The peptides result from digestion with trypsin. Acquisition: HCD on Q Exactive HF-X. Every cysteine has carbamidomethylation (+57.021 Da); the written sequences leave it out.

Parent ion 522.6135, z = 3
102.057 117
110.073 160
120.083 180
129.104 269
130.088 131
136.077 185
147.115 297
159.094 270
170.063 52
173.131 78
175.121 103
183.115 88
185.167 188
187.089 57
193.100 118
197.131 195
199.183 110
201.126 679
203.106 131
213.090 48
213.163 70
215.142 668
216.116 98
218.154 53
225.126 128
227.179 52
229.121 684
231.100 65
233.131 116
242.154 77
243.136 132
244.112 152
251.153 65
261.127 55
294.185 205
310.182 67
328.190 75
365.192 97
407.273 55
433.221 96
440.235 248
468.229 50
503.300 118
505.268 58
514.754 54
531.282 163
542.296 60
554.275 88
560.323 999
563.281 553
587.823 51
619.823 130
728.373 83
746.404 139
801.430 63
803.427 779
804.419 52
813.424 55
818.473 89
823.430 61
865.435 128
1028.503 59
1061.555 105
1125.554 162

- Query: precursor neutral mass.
  First m/z − 1.00728, then × 3: 1564.819 Da.

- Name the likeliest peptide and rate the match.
  #1 VEVLPYHTM(ox)GLYK | almost certain

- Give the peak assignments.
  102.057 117 imm. E
110.073 160 imm. H
120.083 180 ?
129.104 269 y1-H2O
130.088 131 y1-NH3
136.077 185 imm. Y
147.115 297 y1
159.094 270 ?
170.063 52 ?
173.131 78 ?
175.121 103 ?
183.115 88 ?
185.167 188 ?
187.089 57 ?
193.100 118 ?
197.131 195 ?
199.183 110 ?
201.126 679 a2
203.106 131 ?
213.090 48 ?
213.163 70 ?
215.142 668 ?
216.116 98 ?
218.154 53 ?
225.126 128 ?
227.179 52 ?
229.121 684 b2
231.100 65 ?
233.131 116 ?
242.154 77 ?
243.136 132 ?
244.112 152 ?
251.153 65 ?
261.127 55 ?
294.185 205 ?
310.182 67 y2
328.190 75 b3
365.192 97 ?
407.273 55 ?
433.221 96 y7 2+
440.235 248 ?
468.229 50 ?
503.300 118 ?
505.268 58 ?
514.754 54 y8 2+
531.282 163 y9-CH4SO 2+
542.296 60 ?
554.275 88 y9-H2O 2+
560.323 999 ?
563.281 553 y9 2+
587.823 51 y10-CH4SO 2+
619.823 130 y10 2+
728.373 83 y6
746.404 139 ?
801.430 63 ?
803.427 779 ?
804.419 52 ?
813.424 55 ?
818.473 89 ?
823.430 61 ?
865.435 128 y7
1028.503 59 y8
1061.555 105 y9-CH4SO
1125.554 162 y9

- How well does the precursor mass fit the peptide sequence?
  Calculation gives m/z 522.6059, hence an error of +14.5 ppm.